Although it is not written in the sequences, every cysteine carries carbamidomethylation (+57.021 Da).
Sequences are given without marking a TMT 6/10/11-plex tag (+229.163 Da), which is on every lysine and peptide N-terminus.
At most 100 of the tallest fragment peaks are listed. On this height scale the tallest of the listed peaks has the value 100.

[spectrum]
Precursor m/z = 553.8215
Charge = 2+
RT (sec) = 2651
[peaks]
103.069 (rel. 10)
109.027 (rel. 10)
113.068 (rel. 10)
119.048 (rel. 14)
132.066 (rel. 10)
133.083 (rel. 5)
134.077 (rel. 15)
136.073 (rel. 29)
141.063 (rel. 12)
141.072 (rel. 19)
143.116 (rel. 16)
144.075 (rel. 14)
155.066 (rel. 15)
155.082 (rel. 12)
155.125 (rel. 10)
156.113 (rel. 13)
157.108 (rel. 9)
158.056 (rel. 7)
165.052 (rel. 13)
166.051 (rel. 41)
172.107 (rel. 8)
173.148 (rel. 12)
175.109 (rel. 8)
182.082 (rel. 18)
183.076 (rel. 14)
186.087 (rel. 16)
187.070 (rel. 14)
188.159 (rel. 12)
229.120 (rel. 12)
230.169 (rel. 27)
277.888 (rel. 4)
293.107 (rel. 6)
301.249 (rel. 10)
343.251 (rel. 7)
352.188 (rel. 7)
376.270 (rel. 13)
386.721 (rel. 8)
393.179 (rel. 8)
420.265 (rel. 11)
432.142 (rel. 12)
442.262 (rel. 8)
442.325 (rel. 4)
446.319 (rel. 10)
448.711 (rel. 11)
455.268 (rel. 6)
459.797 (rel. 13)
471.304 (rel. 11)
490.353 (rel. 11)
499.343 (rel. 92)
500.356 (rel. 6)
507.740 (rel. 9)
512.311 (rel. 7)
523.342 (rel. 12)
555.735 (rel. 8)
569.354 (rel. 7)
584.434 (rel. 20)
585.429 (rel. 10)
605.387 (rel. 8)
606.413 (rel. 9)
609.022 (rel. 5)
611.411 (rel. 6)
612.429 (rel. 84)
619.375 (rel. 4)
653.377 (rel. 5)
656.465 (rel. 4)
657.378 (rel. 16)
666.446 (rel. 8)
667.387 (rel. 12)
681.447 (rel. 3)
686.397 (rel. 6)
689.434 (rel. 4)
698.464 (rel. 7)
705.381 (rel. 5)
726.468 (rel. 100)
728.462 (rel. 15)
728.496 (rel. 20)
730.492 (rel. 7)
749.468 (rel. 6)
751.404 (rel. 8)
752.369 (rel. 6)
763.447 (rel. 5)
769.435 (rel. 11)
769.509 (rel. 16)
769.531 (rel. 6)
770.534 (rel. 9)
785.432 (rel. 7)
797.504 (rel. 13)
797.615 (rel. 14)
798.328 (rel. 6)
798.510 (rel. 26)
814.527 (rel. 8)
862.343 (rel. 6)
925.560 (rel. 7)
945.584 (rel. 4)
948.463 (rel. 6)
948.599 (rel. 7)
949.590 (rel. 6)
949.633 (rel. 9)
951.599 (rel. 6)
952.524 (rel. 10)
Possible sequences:
1. IVGLNAQY, 99%
Chemical formula: C48[13C]4H84N11[15N]O14 | Calculated mass: 1105.6334 Da | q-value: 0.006 | Neutral mass: 1105.628 Da | Cleavage: one end was not made by the enzyme | Order not shown by the fragments: none
Labelled peaks:
y1	182.082
b1	343.251
b2	442.325
b3	499.343
b4	612.429
b5	726.468
b6	797.504
b7	925.560
a4	584.434
a6	769.509
Imm-Y	136.073
whole tag	230.169

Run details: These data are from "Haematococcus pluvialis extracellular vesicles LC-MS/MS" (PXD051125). Recorded for this sample: organism: Haematococcus pluvialis; material: extracellular vesicles from culture medium; treatment: high light (350 µmol/m2/s) and sodium acetate (45 mM) stress; extract: exosome protein extraction kit, tryptic peptides; method: TMT labelling, HPLC fractionation, LC-MS/MS. Digestion was done with trypsin.